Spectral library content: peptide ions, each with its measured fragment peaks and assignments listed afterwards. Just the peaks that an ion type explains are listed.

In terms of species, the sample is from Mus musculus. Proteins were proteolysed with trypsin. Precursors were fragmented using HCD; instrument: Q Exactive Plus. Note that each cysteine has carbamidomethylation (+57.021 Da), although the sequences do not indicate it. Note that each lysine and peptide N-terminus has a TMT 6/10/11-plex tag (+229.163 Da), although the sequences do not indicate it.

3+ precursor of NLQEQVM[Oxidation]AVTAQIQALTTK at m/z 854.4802
101.071		21.5 (Imm-Q)
145.097		11.0 (internal TA-CO)
173.091		22.1 (internal TA)
191.084		12.2 (internal M[Oxidation]A-CO)
200.102		29.7 (internal AQ)
201.122		13.6 (internal VT)
214.154		14.5 (internal LQ-CO)
219.079		17.8 (internal M[Oxidation]A)
230.169		78.3 (whole tag)
240.097		9.5 (internal QE-H2O)
242.149		21.7 (internal LQ)
247.110		12.5 (internal VM[Oxidation])
254.149		19.6 (internal AVT-H2O)
258.107		11.8 (internal QE)
272.159		8.6 (internal AVT)
301.149		20.8 (internal TAQ)
313.186		23.1 (internal AQI)
318.147		17.8 (internal VM[Oxidation]A)
344.212		16.0 (b_1)
376.274		93.9 (y_1)
457.296		30.5 (b_2)
477.322		72.9 (y_2)
578.369		100.0 (y_3)
585.353		48.6 (b_3)
686.401		8.3 (a_4)
691.452		61.0 (y_4)
714.395		38.2 (b_4)
762.489		57.3 (y_5)
814.461		8.9 (a_5)
842.453		82.4 (b_5)
872.540		8.2 (y_6-H2O)
873.523		16.6 (y_6-NH3)
890.547		45.8 (y_6)
913.526		10.1 (a_6)
941.521		63.9 (b_6)
1003.633		15.5 (y_7)
1024.564		9.0 (b_7-CH4SO)
1088.555		23.3 (b_7)
1095.595		9.4 (b_8-CH4SO)
1131.694		8.9 (y_8)
1159.594		22.3 (b_8)
1258.661		16.0 (b_9)
Match confidence: 99%